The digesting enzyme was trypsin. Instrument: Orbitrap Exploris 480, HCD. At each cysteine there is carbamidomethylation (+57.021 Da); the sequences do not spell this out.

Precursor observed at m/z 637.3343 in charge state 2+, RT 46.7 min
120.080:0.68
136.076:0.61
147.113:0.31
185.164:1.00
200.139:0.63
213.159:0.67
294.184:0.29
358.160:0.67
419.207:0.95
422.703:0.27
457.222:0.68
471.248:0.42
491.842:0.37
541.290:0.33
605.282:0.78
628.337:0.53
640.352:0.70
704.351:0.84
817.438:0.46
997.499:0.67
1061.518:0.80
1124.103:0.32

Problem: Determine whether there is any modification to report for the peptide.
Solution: Yes, namely oxidation on M9.

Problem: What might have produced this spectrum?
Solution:
1. VLDEIVWPM(ox)R, firm

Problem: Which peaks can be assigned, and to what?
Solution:
- a2, 185.164
- b2, 213.159
- int. LDE, 358.160
- y3, 419.207
- b4, 457.222
- y4-CH4SO, 541.290
- y4, 605.282
- parent-H2O^2+, 628.337
- y5-CH4SO, 640.352
- y5, 704.351
- y6, 817.438
- y8, 1061.518

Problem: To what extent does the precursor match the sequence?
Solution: Calculation gives m/z 637.3341, hence an error of +0.3 ppm.

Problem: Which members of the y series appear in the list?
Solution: y3, y4, y5, y6 and y8.